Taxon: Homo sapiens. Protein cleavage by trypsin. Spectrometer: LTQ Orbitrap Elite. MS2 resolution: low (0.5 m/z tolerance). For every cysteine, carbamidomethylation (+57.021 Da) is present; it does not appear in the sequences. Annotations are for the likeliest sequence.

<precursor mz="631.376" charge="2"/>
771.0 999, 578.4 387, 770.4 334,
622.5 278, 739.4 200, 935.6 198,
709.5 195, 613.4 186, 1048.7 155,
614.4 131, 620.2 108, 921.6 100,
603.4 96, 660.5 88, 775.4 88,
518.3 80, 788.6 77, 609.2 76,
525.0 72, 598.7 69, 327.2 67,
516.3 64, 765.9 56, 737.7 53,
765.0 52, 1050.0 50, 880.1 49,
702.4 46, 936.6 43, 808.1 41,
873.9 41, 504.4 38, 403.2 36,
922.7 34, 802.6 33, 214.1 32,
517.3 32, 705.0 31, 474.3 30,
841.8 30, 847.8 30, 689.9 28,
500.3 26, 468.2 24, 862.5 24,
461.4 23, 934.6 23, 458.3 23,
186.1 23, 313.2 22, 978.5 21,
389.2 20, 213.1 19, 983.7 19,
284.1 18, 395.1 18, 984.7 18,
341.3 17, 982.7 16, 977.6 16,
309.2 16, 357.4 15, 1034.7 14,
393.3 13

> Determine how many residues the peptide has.
Peptide length = 11 residues.

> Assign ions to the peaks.
- 622.5: parent-H2O 2+
- 935.6: y8
- 1048.7: y9
- 660.5: y6
- 788.6: y7
- 525.0: y9 2+
- 327.2: b3
- 936.6: y8 M+1
- 214.1: b2
- 474.3: b4

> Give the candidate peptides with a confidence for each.
NVIFQPVAELK[Label:2H(4)]
Probability correct: 0.95

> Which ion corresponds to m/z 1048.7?
m/z 1048.7 corresponds to y9, i.e. the last 9 residues (IFQPVAELK), charge 1+.